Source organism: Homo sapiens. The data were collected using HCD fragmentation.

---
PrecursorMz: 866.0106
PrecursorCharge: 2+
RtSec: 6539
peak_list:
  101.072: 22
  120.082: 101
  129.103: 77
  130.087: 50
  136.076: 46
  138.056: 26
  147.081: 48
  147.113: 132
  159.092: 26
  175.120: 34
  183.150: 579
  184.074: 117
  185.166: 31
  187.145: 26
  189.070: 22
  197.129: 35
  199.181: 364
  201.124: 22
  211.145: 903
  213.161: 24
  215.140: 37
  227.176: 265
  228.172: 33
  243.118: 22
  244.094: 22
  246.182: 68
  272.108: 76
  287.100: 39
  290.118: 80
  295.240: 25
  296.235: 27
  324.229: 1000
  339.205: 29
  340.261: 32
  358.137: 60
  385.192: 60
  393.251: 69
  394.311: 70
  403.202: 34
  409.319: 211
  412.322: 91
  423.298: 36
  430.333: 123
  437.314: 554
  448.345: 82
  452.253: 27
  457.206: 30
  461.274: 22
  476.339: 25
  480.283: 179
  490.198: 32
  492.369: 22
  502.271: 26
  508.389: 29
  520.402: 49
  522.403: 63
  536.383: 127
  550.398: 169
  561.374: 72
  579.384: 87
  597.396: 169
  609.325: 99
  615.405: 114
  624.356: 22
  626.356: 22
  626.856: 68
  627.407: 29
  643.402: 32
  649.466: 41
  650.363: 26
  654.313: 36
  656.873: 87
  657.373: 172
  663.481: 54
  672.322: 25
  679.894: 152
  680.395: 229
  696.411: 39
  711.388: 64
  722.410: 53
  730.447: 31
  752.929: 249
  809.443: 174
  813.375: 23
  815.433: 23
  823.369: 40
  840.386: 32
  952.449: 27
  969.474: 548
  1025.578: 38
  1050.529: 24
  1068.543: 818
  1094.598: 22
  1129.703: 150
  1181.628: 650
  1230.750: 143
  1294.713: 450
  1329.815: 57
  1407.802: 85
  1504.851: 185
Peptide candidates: {"LLPLLIVC[Carbamidomethyl]SLESFVK": "confident, 99%"}
PTMs: carbamidomethylation on C8
Chemical formula: C82H139N17O21S
Error: +0.8 ppm
Protein: Estradiol 17-beta-dehydrogenase 11 (HSD17B11, Q8NBQ5)
Residues: 10-24
Residues the ladder does not order: none
Ions assigned: 147.113 [y1], 246.182 [y2], 393.251 [y3], 480.283 [y4], 609.325 [y5], 722.410 [y6], 809.443 [y7], 969.474 [y8], 1068.543 [y9], 1181.628 [y10], 1294.713 [y11], 1407.802 [y12], 1504.851 [y13], 752.929 [y13 2+], 227.176 [b2], 324.229 [b3], 437.314 [b4], 550.398 [b5], 663.481 [b6], 129.103 [y1-H2O], 130.087 [y1-NH3], 228.172 [y2-H2O], 952.449 [y8-NH3], 1050.529 [y9-H2O], 199.181 [a2], 296.235 [a3], 409.319 [a4], 522.403 [a5], 183.150 [int(LP-CO)], 185.166 [int(IV-CO)], 201.124 [int(SL)], 211.145 [int(LP)], 213.161 [int(IV)], 340.261 [int(LLI)], 490.198 [int(C[Carbamidomethyl]SLE)], 536.383 [int(PLLIV)], 696.411 [int(PLLIVC[Carbamidomethyl])], 120.082 [imm(F)]